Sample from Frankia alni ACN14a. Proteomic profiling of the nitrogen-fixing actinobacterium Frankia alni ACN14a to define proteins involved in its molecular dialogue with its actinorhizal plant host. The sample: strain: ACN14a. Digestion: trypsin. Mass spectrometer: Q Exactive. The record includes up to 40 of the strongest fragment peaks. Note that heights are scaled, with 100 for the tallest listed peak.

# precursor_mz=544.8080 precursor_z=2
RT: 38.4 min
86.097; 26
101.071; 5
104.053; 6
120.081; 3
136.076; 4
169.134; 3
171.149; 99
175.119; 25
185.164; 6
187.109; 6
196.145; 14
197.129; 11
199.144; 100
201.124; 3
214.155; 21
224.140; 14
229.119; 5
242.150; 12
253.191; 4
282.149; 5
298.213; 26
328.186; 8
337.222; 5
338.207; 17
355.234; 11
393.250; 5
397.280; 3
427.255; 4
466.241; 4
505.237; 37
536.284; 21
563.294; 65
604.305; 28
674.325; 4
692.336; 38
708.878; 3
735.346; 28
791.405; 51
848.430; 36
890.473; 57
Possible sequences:
* VVVVEPSGFR - confident
Molecular formula: C50H81N13O14
Monoisotopic mass: 1087.6026 Da
Precursor error: -1.1 ppm
Matched intensity: 61%
Bonds covered: 6 of 9
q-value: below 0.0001
From protein: Putatine short chain dehydrogenase/reductase (FRAAL5375, Q0REU7)
Species: Frankia alni
Neutral mass: 1087.601 Da
Peak labels: 120.081 = immonium F, 171.149 = a2, 175.119 = y1, 199.144 = b2, 201.124 = internal-VE-CO, 229.119 = internal-VE, 282.149 = y5++, 298.213 = b3, 328.186 = internal-VVE, 397.280 = b4, 427.255 = internal-VVVE, 466.241 = y4, 563.294 = y5, 674.325 = y6-H2O, 692.336 = y6, 791.405 = y7, 890.473 = y8